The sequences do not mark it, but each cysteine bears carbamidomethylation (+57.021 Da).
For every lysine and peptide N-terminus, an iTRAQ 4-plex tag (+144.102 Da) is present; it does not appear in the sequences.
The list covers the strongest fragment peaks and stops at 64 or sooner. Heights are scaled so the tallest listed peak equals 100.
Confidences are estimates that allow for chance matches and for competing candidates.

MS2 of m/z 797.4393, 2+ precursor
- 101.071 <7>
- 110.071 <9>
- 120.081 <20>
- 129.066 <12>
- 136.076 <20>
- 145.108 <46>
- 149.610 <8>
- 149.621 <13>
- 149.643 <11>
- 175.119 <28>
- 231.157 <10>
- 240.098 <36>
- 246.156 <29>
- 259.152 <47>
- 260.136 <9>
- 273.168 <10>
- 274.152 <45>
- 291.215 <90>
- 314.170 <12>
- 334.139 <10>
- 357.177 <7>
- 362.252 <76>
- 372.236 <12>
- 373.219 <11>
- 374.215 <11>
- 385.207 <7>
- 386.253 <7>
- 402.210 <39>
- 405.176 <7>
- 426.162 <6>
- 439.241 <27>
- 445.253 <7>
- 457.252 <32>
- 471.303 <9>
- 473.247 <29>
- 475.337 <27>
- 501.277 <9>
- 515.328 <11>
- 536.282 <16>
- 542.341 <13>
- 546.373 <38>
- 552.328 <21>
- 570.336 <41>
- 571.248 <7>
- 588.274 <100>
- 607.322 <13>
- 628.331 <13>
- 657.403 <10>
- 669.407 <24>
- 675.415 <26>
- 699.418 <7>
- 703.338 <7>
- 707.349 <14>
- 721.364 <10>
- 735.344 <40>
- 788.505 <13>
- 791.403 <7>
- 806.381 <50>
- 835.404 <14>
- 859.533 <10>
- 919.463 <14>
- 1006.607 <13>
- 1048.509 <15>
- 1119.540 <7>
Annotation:
291.215,y1
362.252,y2
475.337,y3
546.373,y4
675.415,y5
788.505,y6
859.533,y7
1006.607,y8
274.152,b1
402.210,b2
473.247,b3
588.274,b4
735.344,b5
806.381,b6
919.463,b7
1048.509,b8
1119.540,b9
657.403,y5-18
571.248,b4-17
246.156,a1
374.215,a2
445.253,a3
707.349,a5
314.170,int AIE
334.139,int ADF
385.207,int AIEA
405.176,int ADFA
101.071,Q immonium
120.081,F immonium
145.108,whole tag
Best match: EQADFAIEALAK
Est. probability: 50%
Other contenders: EQADFALEALAK 50%
Mass alone cannot separate the I and L versions.

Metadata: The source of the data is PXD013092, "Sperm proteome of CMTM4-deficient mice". Taxon: Mus musculus. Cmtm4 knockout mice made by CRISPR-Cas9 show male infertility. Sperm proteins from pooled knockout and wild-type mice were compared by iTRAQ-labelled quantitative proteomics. Sample details: material: sperm; itraq mix: Cmtm4 knockout and wild type. Protein cleavage by trypsin. Measured on Q Exactive.